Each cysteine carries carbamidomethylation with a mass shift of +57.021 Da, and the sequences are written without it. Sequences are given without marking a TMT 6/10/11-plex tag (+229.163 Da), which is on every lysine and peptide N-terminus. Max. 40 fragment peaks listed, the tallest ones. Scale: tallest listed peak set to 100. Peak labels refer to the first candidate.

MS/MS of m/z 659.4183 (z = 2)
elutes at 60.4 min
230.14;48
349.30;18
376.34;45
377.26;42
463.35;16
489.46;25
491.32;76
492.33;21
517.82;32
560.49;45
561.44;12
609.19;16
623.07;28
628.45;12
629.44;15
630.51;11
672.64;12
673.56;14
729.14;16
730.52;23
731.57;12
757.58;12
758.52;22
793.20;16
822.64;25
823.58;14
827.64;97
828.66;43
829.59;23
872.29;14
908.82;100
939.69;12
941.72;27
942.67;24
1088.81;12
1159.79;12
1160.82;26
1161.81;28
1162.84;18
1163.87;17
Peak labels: 349.30 (a1) | 376.34 (y1) | 463.35 (a2) | 489.46 (y2) | 491.32 (b2) | 492.33 (b2 iso1) | 560.49 (y3) | 561.44 (y3 iso1) | 628.45 (b4-NH3) | 673.56 (y4) | 730.52 (y5) | 731.57 (y5 iso1) | 758.52 (b5) | 827.64 (y6) | 828.66 (y6 iso1) | 829.59 (b6) | 941.72 (y7) | 942.67 (b7)
Proposed peptides: {"FNPGIALK": 0.99}
Modified residues: only the fixed ones; Elemental formula: C57[13C]8H106N12[15N]2O14; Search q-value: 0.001; Order not fixed by the main ion series: none

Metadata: Sample organism: Pelagomonas calceolata. Recorded for this sample: strain: CCMP1756; material: cells; medium: Aquil synthetic seawater; mixed conditions: iron replete, deplete and resupply at high and low light, day and night, plus pooled reference; fraction: 10. The sample was digested using trypsin. The instrument in this experiment was LTQ Orbitrap Velos; ions were fragmented by CID. Fragment m/z values are accurate only to about 0.5.